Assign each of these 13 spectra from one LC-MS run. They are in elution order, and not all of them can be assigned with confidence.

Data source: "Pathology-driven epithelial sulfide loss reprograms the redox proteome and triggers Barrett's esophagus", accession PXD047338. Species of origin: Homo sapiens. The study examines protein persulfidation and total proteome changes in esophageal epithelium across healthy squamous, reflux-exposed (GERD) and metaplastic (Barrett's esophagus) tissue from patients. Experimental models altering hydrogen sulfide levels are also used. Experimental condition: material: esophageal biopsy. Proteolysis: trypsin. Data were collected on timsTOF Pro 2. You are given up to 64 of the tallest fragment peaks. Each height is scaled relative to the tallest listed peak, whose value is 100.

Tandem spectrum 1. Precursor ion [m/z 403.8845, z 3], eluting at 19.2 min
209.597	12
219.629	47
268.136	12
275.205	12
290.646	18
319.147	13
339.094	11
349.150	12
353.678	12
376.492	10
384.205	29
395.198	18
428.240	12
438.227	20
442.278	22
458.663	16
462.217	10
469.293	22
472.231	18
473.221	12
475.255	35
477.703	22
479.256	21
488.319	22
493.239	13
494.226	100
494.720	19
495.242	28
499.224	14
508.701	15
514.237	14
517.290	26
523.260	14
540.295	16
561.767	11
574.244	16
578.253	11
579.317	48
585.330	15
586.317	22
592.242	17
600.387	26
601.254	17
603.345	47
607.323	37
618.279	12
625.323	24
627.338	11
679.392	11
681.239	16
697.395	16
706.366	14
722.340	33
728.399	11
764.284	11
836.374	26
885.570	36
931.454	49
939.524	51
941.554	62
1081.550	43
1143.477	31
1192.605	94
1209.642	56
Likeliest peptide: LRAEIDNVKK with an aluminium ion in place of three protons (+23.958 Da); the site is not settled
Certainty: highly likely
Precursor neutral mass: 1208.632 Da
Fragment ions: b4 at 494.23, a5 at 579.32, y5 at 603.35, b5 at 607.32, b6 at 722.34, b7 at 836.37, y5-NH3 at 586.32, y4 at 488.32, y5-H2O at 585.33, y2 at 275.21, y8-NH3^2 at 462.22

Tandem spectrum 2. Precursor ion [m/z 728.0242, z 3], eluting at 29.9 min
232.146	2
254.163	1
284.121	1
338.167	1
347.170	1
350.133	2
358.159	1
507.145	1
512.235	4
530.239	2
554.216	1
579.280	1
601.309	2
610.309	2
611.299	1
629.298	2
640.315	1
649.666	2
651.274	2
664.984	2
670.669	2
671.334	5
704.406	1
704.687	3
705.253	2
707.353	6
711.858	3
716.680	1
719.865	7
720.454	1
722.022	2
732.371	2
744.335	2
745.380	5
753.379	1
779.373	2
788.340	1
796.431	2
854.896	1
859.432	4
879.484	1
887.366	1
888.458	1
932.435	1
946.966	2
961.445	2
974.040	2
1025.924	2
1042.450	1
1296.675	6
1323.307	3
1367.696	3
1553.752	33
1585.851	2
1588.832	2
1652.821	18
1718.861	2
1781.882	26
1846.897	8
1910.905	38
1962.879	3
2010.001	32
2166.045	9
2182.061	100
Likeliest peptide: ATVEEVDAAM[Oxidation]NARPHKVDGR
Certainty: more likely than not
Other possibilities: ATVEEVDAAMNARP[Oxidation]HKVDGR - less likely
Localization is not certain.
Precursor neutral mass: 2181.051 Da
Fragment ions for the leading candidate: parent at 2182.06, y17 at 1910.91, y14 at 1553.75, y18 at 2010.00, y16 at 1781.88, y15 at 1652.82, y17-CH4SO at 1846.90, y13^2 at 719.87, y11 at 1296.68, b5-H2O at 512.24, y12 at 1367.70, parent-H2O^3 at 722.02, y17-H2O^2 at 946.97, y15-CH4SO at 1588.83, b16-H2O at 1718.86, b5 at 530.24, b7 at 744.34, y11-NH3^2 at 640.32, b6-H2O at 611.30, y3 at 347.17, internal-VEE at 358.16

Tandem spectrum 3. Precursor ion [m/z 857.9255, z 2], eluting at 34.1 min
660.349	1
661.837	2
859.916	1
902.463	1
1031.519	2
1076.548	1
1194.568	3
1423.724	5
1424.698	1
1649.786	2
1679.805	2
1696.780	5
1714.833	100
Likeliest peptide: YQTKYEELQQTAGR
Certainty: highly likely
Modifications: none
Backbone bonds with an ion: 6 of 13
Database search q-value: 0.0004
Precursor neutral mass: 1713.836 Da
Specificity: one end was not made by the enzyme
Fragment ions: parent at 1714.83, y12 at 1423.72, y10 at 1194.57, y11^2 at 661.84, y9 at 1031.52, y8 at 902.46, y6 at 660.35

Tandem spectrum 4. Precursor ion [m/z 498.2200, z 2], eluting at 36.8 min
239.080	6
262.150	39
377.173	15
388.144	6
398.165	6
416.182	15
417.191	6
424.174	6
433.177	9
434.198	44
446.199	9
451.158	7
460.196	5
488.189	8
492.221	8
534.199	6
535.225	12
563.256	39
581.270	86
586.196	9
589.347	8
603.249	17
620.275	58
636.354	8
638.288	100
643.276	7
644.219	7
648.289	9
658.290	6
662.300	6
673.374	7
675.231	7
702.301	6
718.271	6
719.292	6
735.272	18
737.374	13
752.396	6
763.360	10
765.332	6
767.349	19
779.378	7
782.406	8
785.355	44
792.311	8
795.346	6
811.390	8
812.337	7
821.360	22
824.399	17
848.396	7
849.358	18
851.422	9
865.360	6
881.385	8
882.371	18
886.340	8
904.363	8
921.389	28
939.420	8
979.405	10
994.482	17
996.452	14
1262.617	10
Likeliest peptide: no confident match
Precursor neutral mass: 994.425 Da

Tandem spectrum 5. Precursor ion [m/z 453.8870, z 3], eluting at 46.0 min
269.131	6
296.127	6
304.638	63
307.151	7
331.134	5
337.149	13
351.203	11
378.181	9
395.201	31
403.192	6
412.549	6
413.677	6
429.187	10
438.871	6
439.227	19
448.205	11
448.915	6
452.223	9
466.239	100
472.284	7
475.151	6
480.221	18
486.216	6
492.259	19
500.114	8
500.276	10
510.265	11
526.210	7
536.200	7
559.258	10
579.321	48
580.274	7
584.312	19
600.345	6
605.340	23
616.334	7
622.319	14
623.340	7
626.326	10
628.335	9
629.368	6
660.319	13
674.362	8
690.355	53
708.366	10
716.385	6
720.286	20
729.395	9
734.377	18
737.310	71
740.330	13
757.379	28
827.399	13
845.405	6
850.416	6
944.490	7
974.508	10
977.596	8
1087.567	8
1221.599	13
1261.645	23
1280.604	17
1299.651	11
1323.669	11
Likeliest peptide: ARLENEIATYR and an aluminium ion in place of three protons (+23.958 Da), position not fixed by the fragments
Certainty: about even
Precursor neutral mass: 1358.639 Da
Fragment ions: b6 at 737.31, b5^2 at 304.64, y5-H2O at 605.34, b6-NH3 at 720.29, y3 at 439.23, y4-H2O at 492.26, y6-H2O at 734.38, y4 at 510.27, y5 at 623.34, b5-NH3^2 at 296.13

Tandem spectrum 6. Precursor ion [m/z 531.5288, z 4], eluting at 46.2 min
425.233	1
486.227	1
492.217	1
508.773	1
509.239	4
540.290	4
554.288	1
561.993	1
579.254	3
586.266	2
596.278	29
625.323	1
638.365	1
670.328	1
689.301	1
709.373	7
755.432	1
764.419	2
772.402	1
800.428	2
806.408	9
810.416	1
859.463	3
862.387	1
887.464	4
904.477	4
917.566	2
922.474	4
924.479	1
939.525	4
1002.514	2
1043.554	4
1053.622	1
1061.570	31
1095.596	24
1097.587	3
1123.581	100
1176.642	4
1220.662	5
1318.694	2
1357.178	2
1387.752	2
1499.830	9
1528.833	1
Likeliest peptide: REEAPSLRP[Oxidation]APPPISGGGYR
Certainty: less likely
Other possibilities: REEAPSLRPAPP[Oxidation]PISGGGYR - less likely; REEAPSLRPAP[Oxidation]PPISGGGYR - less likely
Localization is not certain.
Precursor neutral mass: 2122.086 Da
Fragment ions for the leading candidate: b10 at 1123.58, y6 at 596.28, a10 at 1095.60, y8 at 806.41, y7 at 709.37, b11 at 1220.66, y5 at 509.24, b8-NH3 at 922.47, y6-NH3 at 579.25, b14^2 at 764.42, y5-NH3 at 492.22, b4 at 486.23, internal-PSLRP[Oxidation]A at 638.37, b6 at 670.33

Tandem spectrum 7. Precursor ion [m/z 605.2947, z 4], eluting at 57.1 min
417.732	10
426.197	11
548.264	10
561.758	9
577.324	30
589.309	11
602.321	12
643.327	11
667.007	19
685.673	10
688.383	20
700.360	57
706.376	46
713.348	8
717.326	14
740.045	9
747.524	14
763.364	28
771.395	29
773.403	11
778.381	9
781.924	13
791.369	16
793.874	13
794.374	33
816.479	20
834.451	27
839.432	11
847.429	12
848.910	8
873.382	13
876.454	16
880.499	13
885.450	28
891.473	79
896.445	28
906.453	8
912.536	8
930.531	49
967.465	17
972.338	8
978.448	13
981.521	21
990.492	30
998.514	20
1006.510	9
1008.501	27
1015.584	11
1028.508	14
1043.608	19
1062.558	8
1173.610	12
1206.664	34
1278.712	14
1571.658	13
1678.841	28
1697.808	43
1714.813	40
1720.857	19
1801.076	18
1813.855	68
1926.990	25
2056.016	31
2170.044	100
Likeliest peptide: FTDGALVQHQEWDGKESTITR
Certainty: almost certain
Modifications: none
Backbone bonds with an ion: 11 of 20
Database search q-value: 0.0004
Precursor neutral mass: 2417.150 Da
Specificity: one end was not made by the enzyme
Fragment ions: y19 at 2170.04, y8 at 891.47, y15 at 1813.86, y6 at 706.38, y14-NH3 at 1697.81, y14 at 1714.81, y5 at 577.32, y17-H2O^2 at 990.49, y7 at 834.45, y16 at 1926.99, y13^2 at 793.87, y7^2 at 417.73, y18^3 at 685.67, y9 at 1006.51, y14-H2O^2 at 848.91

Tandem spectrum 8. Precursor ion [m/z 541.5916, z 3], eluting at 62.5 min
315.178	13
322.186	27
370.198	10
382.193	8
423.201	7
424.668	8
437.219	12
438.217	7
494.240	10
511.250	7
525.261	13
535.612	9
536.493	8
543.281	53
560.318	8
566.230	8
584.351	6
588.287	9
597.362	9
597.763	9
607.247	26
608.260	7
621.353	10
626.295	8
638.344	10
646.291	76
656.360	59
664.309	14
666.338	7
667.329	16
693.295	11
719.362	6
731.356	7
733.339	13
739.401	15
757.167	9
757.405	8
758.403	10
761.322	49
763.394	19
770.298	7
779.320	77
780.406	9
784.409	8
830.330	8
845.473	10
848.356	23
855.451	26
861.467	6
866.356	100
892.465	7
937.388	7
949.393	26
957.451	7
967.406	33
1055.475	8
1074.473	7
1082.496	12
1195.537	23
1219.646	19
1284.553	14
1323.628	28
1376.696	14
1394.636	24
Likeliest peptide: DLAKDITSDT[Dehydrated]SGDFR
Certainty: about even
Other possibilities: DLAKDITSDTS[Dehydrated]GDFR - less likely
Localization is not certain.
Precursor neutral mass: 1621.753 Da
Fragment ions for the leading candidate: y8 at 866.36, y7 at 779.32, y6-H2O at 646.29, b6 at 656.36, b5 at 543.28, y7-H2O at 761.32, y9 at 967.41, y12 at 1323.63, y2 at 322.19, y9-H2O at 949.39, y13 at 1394.64, y8-H2O at 848.36, y11 at 1195.54, b7-H2O at 739.40, b13-NH3 at 1284.55, y6 at 664.31, b5-H2O at 525.26, y3 at 437.22, y4 at 494.24, b6-H2O at 638.34, b7-H2O^2 at 370.20, b7 at 757.41

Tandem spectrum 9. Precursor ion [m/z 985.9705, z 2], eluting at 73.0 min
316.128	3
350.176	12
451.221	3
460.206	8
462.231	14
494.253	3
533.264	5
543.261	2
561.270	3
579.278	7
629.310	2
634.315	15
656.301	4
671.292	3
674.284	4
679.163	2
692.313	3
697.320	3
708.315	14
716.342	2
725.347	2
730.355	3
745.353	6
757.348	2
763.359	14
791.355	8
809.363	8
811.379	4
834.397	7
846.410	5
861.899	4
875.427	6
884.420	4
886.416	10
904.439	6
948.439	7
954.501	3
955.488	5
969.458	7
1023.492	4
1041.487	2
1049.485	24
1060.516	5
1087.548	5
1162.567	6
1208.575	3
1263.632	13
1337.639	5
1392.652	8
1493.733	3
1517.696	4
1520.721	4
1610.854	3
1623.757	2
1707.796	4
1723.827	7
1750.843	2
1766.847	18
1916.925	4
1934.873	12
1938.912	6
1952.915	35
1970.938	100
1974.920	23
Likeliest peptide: TFTTQETITNAETAKEW
Certainty: almost certain
Modifications: none
Backbone bonds with an ion: 14 of 16
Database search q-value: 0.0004
Precursor neutral mass: 1969.926 Da
Specificity: one end was not made by the enzyme
Fragment ions: parent at 1970.94, y9 at 1049.49, b16 at 1766.85, y5 at 634.32, b6 at 708.32, y3 at 462.23, y6 at 763.36, y11 at 1263.63, b3 at 350.18, b7-H2O at 791.36, b7 at 809.36, y12 at 1392.65, b5 at 579.28, y7 at 834.40, y8 at 948.44, b8-H2O at 904.44, y10 at 1162.57, b16-NH3^2 at 875.43, y6-H2O at 745.35, b12 at 1337.64, y4 at 533.26, b9 at 1023.49, y14^2 at 811.38, y13 at 1520.72, y15^2 at 861.90, b5-H2O at 561.27, b11 at 1208.58, b4 at 451.22, y2-H2O at 316.13

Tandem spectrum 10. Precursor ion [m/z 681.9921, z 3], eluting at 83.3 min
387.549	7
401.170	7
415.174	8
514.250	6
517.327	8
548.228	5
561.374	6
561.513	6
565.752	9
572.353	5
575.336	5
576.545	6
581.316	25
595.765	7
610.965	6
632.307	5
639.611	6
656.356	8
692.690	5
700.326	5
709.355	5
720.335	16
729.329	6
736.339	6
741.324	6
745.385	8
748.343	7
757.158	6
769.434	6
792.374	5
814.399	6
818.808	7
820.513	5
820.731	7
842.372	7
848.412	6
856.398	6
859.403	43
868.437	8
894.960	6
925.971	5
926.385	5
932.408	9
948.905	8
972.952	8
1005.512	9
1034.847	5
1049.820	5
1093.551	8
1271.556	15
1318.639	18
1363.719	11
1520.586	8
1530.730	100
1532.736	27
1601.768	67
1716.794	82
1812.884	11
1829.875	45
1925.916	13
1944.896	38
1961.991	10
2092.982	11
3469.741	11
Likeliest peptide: VDIDAPDVDVHGPDW[Oxidation]HLK
Certainty: less likely
Precursor neutral mass: 2042.954 Da
Fragment ions: y13 at 1530.73, y15 at 1716.79, y14 at 1601.77, y16 at 1829.88, y17 at 1944.90, y4-H2O at 581.32, y11 at 1318.64, y7 at 868.44, y17^2 at 972.95, b5 at 514.25, y14-H2O^2 at 792.37

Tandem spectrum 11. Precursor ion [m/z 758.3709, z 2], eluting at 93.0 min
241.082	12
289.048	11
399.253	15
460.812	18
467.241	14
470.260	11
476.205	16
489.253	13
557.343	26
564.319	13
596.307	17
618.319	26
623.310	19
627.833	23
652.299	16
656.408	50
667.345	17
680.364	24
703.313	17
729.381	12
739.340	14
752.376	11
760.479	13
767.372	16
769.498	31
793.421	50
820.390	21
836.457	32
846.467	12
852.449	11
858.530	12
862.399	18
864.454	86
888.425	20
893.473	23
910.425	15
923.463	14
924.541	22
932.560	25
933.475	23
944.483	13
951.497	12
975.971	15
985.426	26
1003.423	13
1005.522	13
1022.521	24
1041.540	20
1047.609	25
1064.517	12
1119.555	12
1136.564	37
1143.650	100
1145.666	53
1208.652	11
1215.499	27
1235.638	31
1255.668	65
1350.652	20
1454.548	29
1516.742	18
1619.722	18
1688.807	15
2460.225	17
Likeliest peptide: GTHVDLGLASANVDF
Certainty: almost certain
Modifications: none
Backbone bonds with an ion: 8 of 14
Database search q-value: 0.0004
Precursor neutral mass: 1514.727 Da
Specificity: one end was not made by the enzyme
Fragment ions: b9 at 864.45, b8 at 793.42, b12 at 1136.56, a9 at 836.46, b13 at 1235.64, b13^2 at 618.32, b11 at 1022.52, b10-H2O at 933.48, b14 at 1350.65, b6 at 623.31, y4-H2O at 476.21, y6 at 652.30, b10-H2O^2 at 467.24, b12-NH3 at 1119.56, b10 at 951.50

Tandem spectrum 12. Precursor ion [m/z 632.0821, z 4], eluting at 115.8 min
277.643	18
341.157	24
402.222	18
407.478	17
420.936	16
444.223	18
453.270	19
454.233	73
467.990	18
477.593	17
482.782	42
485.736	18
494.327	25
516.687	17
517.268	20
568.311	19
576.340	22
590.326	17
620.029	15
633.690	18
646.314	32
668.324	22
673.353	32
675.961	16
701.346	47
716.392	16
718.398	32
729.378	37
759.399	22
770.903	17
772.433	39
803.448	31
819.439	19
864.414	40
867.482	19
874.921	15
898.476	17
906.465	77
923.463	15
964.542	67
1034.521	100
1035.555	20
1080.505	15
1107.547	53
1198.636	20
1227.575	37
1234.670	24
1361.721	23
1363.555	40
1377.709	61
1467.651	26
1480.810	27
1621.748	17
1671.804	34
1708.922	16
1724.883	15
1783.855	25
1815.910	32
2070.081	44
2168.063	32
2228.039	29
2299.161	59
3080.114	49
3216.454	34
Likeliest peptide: LLNNKFASFIDKVQ[Deamidated]FLEQQNK
Certainty: less likely
Other possibilities: LLNNKFASFIDKVQFLEQQNK with an M+1 precursor - less likely; LLNN[Deamidated]KFASFIDKVQFLEQQNK - less likely; LLN[Deamidated]NKFASFIDKVQFLEQQNK - less likely
Precursor neutral mass: 2524.299 Da
Fragment ions for the leading candidate: y7 at 906.47, y11 at 1377.71, y19 at 2299.16, y5 at 646.31, y18-NH3 at 2168.06, y6 at 759.40, b9 at 1035.56, y4 at 517.27, y13^2 at 819.44, y15^2 at 898.48, y14 at 1724.88

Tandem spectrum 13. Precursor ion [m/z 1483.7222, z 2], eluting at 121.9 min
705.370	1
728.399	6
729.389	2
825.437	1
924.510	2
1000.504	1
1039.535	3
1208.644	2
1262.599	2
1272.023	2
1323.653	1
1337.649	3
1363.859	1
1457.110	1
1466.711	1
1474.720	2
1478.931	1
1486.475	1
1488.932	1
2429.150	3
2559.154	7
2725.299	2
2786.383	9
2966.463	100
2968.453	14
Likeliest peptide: IEGSNKVPVDPATYGQFYGGDSYIILY
Certainty: about even
Precursor neutral mass: 2965.430 Da
Fragment ions: b24 at 2559.15, b7 at 728.40, b10 at 1039.54, b9 at 924.51, parent-H2O^2 at 1474.72, y9 at 1000.50, b8 at 825.44